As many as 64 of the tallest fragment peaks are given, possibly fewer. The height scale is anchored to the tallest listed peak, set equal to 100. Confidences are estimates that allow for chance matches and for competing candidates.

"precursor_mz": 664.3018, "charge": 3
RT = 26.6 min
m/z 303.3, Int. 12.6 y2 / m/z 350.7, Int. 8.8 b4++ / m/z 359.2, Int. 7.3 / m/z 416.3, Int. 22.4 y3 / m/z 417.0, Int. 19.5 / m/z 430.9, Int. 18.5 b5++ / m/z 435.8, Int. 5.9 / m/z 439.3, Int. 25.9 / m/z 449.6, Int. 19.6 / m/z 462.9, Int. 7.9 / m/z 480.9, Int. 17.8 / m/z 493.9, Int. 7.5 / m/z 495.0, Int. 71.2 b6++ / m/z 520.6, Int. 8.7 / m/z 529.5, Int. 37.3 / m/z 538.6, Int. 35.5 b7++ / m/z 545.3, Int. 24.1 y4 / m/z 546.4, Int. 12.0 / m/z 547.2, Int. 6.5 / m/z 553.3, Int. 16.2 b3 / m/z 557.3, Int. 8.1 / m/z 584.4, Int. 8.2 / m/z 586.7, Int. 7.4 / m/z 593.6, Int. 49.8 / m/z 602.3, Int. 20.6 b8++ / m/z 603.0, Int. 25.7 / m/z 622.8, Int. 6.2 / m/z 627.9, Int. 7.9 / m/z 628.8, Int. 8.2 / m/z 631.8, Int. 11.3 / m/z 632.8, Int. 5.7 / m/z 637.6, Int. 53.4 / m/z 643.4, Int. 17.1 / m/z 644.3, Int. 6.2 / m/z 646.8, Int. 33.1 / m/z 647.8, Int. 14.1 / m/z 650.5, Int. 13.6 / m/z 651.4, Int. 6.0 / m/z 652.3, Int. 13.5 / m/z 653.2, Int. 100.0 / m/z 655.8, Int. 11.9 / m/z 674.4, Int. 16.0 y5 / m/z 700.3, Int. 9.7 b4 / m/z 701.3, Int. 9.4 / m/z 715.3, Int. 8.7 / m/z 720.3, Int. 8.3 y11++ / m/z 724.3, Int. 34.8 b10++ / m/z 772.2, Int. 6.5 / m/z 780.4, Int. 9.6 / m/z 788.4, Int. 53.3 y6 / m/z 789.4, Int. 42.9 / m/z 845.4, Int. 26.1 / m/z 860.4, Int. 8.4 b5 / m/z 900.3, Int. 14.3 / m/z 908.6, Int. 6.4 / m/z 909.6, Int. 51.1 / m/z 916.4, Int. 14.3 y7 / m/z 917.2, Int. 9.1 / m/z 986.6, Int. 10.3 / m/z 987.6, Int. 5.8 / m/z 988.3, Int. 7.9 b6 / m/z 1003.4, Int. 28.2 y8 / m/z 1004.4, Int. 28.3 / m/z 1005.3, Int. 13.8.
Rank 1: [TMT6plex]-HADM[Oxidation]C[Carbamidomethyl]QSQNEELQR - confident
Mods: a TMT 6/10/11-plex tag on the N-terminus, oxidation on M4 and carbamidomethylation on C5
Elemental formula: C75[13C]4H128N25[15N]O30S2
Monoisotopic mass: 1989.8836 Da
Intensity explained: 33%
Bonds covered: 10 of 13
Protein match: Afamin (AFM, P43652)
Protein positions: 532-545
Species: Homo sapiens
Neutral mass: 1989.884 Da

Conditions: Species sampled: Homo sapiens. Recorded for this sample: material: bronchoalveolar lavage fluid supernatant; mixed groups: active TB pretreatment and end of treatment in one TMT set; extract: albumin and IgG depleted, C18 StageTip fractionated peptides; fraction: fraction 1. Proteins were cut into peptides with trypsin. Tandem mass spectra were obtained on Orbitrap Fusion Lumos by means of CID fragmentation. The fragment scans are low resolution (about ±0.5 m/z).